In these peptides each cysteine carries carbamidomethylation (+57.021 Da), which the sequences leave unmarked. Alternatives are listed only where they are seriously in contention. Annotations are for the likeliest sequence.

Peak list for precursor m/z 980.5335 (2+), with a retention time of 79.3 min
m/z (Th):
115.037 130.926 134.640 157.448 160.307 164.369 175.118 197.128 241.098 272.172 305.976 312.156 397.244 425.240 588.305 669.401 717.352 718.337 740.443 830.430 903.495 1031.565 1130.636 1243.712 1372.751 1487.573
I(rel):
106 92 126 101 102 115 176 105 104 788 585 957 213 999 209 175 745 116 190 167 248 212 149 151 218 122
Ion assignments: y(1) at 175.118 | y(2) at 272.172 | y(6) at 669.401 | y(7) at 740.443 | y(8) at 903.495 | y(9) at 1031.565 | y(10) at 1130.636 | y(11) at 1243.712 | y(12) at 1372.751 | b(2) at 197.128 | b(3) at 312.156 | b(4) at 425.240 | b(5) at 588.305 | b(6) at 717.352 | b(7) at 830.430 | a(4) at 397.244
Plausible peptides: {"(+26)-VADLYELVQYAGNIIPR": "good, 90%"}
Mods: an acetaldehyde adduct on the N-terminus
Theoretical neutral mass: 1959.0466 Da
Error: +3.0 ppm
Matched intensity: 78%
Bond coverage: 12 of 16
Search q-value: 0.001
From protein: Vacuolar protein sorting-associated protein 35 (VPS35, Q96QK1)
Observed mass: 1959.052 Da

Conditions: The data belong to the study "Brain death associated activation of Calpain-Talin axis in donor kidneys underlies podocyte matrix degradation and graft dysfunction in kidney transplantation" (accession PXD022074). Derived from Homo sapiens. Sample conditions: run type: fraction series; material: kidney cortex biopsy, pooled; fraction: gel slice 09. The proteins had been digested by trypsin. Acquisition instrument: Q Exactive HF.